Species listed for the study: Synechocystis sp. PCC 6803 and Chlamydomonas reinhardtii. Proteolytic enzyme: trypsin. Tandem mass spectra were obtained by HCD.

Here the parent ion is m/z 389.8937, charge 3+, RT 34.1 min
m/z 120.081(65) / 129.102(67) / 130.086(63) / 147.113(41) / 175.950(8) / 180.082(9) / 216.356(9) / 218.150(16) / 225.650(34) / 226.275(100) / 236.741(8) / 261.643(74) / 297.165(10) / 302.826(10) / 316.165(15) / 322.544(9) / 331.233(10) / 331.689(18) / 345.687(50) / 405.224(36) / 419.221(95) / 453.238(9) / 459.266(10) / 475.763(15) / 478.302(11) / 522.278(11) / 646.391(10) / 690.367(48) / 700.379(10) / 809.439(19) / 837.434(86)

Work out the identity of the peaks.
147.113  y1
218.150  y2
331.233  y3
478.302  y4
646.391  y6
459.266  y8^2
522.278  b4
261.643  b4^2
690.367  b6
345.687  b6^2
837.434  b7
419.221  b7^2
475.763  b8^2
129.102  y1-H2O
130.086  y1-NH3
809.439  a7
316.165  PAF internal
120.081  imm F

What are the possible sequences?
HLRDPAFLAK
Estimated confidence: very high, 99%